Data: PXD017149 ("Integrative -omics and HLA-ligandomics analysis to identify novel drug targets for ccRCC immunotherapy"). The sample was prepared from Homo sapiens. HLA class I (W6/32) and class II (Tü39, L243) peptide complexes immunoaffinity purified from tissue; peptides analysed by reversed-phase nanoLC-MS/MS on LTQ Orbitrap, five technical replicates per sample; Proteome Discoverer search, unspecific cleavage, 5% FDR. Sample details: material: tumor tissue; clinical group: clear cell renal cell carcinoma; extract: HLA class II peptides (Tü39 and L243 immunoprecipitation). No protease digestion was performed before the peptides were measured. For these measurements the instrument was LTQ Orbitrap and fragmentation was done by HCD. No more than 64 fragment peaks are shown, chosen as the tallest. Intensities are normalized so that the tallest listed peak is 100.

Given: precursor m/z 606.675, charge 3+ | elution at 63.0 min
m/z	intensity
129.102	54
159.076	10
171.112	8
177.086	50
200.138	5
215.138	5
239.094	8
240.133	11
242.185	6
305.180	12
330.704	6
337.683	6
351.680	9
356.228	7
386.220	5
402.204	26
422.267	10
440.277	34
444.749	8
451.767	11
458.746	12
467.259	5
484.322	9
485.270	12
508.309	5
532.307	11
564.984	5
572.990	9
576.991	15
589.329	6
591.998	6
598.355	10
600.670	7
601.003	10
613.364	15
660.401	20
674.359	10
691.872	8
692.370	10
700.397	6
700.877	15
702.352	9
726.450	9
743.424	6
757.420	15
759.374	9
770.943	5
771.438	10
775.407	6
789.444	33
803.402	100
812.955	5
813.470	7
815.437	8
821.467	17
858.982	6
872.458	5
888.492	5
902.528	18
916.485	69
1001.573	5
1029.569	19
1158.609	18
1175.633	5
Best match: TPTRFAEIIEKNLKSA
Confidence: near certain
Alternatives: -
Modifications: none; Chemical formula: C81H136N22O25; Calculated mass: 1817.0047 Da; Share of listed intensity explained: 70%; Bond coverage: 10 of 15; Protein match: Cytosol aminopeptidase (LAP3, P28838); Location: 211-226; Protein's organism: Homo sapiens
Peak annotations: 159.076 (y2-H2O), 171.112 (a2), 177.086 (y2), 242.185 (internal-LK), 305.180 (y3), 330.704 (y6++), 337.683 (b6++), 356.228 (internal-KNL), 386.220 (y7-H2O++), 402.204 (b7++), 451.767 (y8++), 458.746 (b8++), 484.322 (internal-KNLK), 485.270 (internal-IEKN), 508.309 (y9++), 532.307 (y5), 572.990 (y15+++), 600.670 (precursor-H2O+++), 601.003 (precursor-NH3+++), 660.401 (y6), 674.359 (b6), 691.872 (b12-H2O++), 692.370 (b12-NH3++), 700.877 (b12++), 702.352 (internal-PTRFAE), 757.420 (b13++), 771.438 (y7-H2O), 775.407 (a7), 789.444 (y7), 803.402 (b7), 812.955 (b14-NH3++), 821.467 (b14++), 858.982 (y15++), 888.492 (a8), 902.528 (y8), 916.485 (b8), 1001.573 (a9), 1029.569 (b9), 1158.609 (b10)